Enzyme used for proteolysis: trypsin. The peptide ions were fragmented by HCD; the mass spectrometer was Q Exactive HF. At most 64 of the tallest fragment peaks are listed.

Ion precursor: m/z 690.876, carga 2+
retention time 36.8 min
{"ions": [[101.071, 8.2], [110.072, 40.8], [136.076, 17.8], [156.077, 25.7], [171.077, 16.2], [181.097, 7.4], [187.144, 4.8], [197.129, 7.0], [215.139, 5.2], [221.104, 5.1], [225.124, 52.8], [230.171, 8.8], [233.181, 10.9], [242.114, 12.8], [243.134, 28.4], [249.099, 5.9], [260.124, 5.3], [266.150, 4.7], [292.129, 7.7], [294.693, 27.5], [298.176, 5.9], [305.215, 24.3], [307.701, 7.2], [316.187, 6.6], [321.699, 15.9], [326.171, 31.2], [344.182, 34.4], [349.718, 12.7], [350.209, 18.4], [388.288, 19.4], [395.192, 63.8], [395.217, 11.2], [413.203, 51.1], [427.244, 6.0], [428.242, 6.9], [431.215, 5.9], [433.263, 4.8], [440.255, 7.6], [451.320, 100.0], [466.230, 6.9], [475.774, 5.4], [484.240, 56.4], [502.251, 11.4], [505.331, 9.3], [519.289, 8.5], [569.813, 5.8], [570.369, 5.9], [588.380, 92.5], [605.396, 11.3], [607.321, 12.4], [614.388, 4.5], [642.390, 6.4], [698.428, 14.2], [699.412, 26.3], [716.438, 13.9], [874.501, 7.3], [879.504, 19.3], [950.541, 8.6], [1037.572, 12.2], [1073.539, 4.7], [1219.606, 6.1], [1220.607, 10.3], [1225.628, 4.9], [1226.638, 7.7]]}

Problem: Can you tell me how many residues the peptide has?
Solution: Residue count: 9.

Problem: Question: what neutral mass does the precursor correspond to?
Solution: Applying (m/z − 1.00728) × 2 yields 1379.737 Da.

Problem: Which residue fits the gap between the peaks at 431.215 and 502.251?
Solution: Subtraction gives 71.036, which matches the residue mass of alanine (A) (71.037).

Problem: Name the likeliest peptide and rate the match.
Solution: (+42.01)-SLTSAYQHK(+304.21)
How sure: 99%

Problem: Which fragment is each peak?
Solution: 451.320 -> y1 | 588.380 -> y2 | 716.438 -> y3 | 879.504 -> y4 | 440.255 -> y4(2+) | 950.541 -> y5 | 475.774 -> y5(2+) | 1037.572 -> y6 | 519.289 -> y6(2+) | 569.813 -> y7(2+) | 243.134 -> b2 | 344.182 -> b3 | 431.215 -> b4 | 502.251 -> b5 | 570.369 -> y2-H2O | 698.428 -> y3-H2O | 699.412 -> y3-NH3 | 225.124 -> b2-H2O | 326.171 -> b3-H2O | 413.203 -> b4-H2O | 484.240 -> b5-H2O | 215.139 -> a2 | 316.187 -> a3 | 242.114 -> internal TSA-H2O | 260.124 -> internal TSA | 292.129 -> internal YQ | 101.071 -> imm. Q | 110.072 -> imm. H | 136.076 -> imm. Y | 305.215 -> whole tag

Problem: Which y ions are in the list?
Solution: y1, y2, y3, y4, y5, y6 and y7.

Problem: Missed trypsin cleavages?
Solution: No missed sites.

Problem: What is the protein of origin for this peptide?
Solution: Nck-associated protein 1-like (NCKAP1L, P55160), residues 2 to 10.